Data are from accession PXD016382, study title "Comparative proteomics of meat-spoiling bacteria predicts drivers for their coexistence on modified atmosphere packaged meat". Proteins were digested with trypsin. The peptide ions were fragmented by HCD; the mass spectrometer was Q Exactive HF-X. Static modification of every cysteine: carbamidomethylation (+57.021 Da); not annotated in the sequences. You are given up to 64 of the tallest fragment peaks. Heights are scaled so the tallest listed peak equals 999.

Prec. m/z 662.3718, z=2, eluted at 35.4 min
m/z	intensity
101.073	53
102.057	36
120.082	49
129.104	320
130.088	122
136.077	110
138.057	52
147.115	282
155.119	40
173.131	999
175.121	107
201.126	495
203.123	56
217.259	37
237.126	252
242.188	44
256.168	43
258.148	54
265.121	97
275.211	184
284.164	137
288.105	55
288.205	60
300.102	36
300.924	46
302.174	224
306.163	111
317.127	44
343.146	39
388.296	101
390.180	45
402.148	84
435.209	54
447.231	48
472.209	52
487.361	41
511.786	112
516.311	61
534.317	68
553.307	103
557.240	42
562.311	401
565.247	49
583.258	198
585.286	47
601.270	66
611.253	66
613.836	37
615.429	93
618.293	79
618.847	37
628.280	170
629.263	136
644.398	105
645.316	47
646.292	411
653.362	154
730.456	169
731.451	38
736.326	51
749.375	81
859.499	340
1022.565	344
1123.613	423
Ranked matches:
1. SLTYEDQVIKK (confidence 0.99)
Explained intensity: 68%; Bond coverage: 10 of 10; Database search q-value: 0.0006
Ion assignments: 101.073 immonium Q; 102.057 immonium E; 129.104 y_1-18; 130.088 y_1-17; 136.077 immonium Y; 147.115 y_1; 173.131 a_2; 201.126 b_2; 237.126 internal-TY-28; 242.188 internal-IK; 265.121 internal-TY; 275.211 y_2; 284.164 b_3-18; 302.174 b_3; 388.296 y_3; 447.231 b_4-18; 472.209 internal-EDQV; 487.361 y_4; 511.786 y_8^2; 553.307 y_9-18^2; 562.311 y_9^2; 615.429 y_5; 618.847 y_10^2; 653.362 precursor-18^2; 730.456 y_6; 859.499 y_7; 1022.565 y_8; 1123.613 y_9